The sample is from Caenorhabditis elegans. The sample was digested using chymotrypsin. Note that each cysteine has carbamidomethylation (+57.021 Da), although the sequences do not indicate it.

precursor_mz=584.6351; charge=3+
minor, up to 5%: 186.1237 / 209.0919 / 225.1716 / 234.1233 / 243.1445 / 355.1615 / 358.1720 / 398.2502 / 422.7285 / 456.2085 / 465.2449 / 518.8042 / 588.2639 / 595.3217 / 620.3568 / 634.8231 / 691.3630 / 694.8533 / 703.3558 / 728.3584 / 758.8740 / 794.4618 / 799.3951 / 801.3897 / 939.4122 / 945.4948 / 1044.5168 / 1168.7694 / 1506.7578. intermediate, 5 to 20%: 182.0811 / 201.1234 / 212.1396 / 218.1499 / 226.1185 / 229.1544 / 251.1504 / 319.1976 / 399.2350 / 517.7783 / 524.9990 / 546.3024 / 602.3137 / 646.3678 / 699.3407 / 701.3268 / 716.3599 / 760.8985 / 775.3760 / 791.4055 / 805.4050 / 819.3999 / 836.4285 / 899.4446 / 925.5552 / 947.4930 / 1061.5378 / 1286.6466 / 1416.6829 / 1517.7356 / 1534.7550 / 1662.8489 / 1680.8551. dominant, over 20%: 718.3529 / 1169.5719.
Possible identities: {"RIEFGDTKNKDETKA": "99%"}
Modified residues: none | Mass error: -0.9 ppm | Bond coverage: 10 of 14 | Protein match: Mitochondrial carrier (mtch-1, H2KYJ5) | Measured neutral mass: 1750.883 Da | Residues whose order the peaks leave open: R1-E3, G5-D6, D11-E12
Matched peaks: {"b6": 718.35, "b7": 819.40, "y7": 805.41, "b3": 399.24, "b13": 1534.76, "b8": 947.49, "y2": 218.15, "y2-NH3": 201.12, "b13-NH3": 1517.74, "y9++": 517.78, "b9": 1061.54, "b6-NH3": 701.33, "a7": 791.41, "y3": 319.20, "b11-H2O": 1286.65, "b14": 1662.85, "b4": 546.30, "b12-NH3": 1416.68, "y6": 691.36, "b10++": 595.32, "a13": 1506.76, "b7-H2O": 801.39, "internal KN": 243.14, "b13-H2O++": 758.87, "b9-NH3": 1044.52, "internal NKD": 358.17, "b8-H2O++": 465.24}